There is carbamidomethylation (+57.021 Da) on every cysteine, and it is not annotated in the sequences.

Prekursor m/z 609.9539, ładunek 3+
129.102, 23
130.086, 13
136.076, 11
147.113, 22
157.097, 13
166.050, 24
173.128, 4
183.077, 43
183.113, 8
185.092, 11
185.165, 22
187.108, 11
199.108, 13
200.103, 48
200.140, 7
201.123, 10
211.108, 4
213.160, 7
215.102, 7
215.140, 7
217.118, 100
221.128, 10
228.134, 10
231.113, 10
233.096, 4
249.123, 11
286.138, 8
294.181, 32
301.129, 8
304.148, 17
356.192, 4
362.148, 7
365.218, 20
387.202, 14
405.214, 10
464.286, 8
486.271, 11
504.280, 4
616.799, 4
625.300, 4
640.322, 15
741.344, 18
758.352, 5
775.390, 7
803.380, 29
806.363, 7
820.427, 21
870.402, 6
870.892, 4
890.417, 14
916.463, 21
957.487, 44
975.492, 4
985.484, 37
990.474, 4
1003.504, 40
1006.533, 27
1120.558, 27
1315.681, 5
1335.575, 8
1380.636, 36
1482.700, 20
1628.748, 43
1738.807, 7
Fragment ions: y1 = 147.113, y2 = 294.181, y3 = 365.218, y3^2 = 183.113, y4 = 464.286, y7 = 820.427, y8 = 957.487, y9 = 1120.558, y10^2 = 625.300, y11 = 1380.636, y12^2 = 741.344, y13 = 1628.748, b2 = 200.103, y1-18 = 129.102, y1-17 = 130.086, y13-17^2 = 806.363, y14-18 = 1738.807, y14-17^2 = 870.402, b2-17 = 183.077, QV-28 internal = 200.140, FT-28 internal = 221.128, QV internal = 228.134, FT-18 internal = 231.113, TM internal = 233.096, FT internal = 249.123, YH internal = 301.129, Imm-Y = 136.076
Interpretation: AQFTMEYHNNQVAFK, 0.99
Error: -0.6 ppm | Intensity explained: 47% | Order taken from the database: A1-Q2, N9-Q11

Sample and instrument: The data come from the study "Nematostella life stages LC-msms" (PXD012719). The sample was prepared from Nematostella vectensis. Proteins were proteolysed with trypsin. Instrument used: Q Exactive. These are deconvoluted peaks, so an ion of higher charge, the precursor included, can appear at its 1+ m/z.